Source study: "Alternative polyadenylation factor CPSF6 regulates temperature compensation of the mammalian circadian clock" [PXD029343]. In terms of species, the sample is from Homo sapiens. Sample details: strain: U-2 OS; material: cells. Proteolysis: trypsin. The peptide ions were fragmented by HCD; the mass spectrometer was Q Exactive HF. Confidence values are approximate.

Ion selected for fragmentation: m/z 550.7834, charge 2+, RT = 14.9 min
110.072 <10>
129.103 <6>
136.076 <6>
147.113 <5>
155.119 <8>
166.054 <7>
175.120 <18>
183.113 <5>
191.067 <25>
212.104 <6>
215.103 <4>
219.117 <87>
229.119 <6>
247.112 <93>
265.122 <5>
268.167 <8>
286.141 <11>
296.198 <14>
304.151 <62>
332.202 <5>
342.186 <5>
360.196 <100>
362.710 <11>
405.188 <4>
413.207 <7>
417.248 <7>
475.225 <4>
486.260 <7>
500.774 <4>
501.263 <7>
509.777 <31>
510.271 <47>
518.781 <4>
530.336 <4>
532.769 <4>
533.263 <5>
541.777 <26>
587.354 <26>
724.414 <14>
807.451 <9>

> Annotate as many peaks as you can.
175.120,y1 +R
417.248,y3 +LE
530.336,y4 +I
587.354,y5 +G
724.414,y6 +H
362.710,y6^2
807.451,y7-CH4SO
212.104,b2-H2O
518.781,parent-CH4SO^2
541.777,parent-H2O^2
110.072,H immonium

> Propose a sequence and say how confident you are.
QTM(ox)HGILER 99%

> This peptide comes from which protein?
Fructose-2,6-bisphosphatase TIGAR (TIGAR, Q9NQ88), residues 64 to 72.